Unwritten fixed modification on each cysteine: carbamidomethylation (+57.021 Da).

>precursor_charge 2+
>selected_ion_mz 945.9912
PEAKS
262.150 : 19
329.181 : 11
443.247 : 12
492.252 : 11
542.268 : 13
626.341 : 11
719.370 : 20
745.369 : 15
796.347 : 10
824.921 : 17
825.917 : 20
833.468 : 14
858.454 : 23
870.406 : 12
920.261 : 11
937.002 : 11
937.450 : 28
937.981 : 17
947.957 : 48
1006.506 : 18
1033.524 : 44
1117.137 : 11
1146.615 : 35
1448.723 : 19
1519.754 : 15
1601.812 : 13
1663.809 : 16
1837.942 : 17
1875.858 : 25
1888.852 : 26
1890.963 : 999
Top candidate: IESLSSQLSNLQK[Lactyl]ESR
Est. probability: 35%
Neutral mass: 1889.968 Da
Ions assigned: y(2) (262.15), b(4) (443.25), y(5) (719.37), b(7) (745.37), y(14)++ (824.92), b(8) (858.45), parent-H2O++ (937.00), y(8) (1033.52), y(9) (1146.62), y(12) (1448.72), parent (1890.96)

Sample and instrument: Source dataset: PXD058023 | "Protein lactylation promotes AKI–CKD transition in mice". The sample is from Mus musculus. Proteins were subjected to digestion with trypsin. The data come from timsTOF Pro. Fragments with a clear isotope pattern were recalculated as singly charged ions.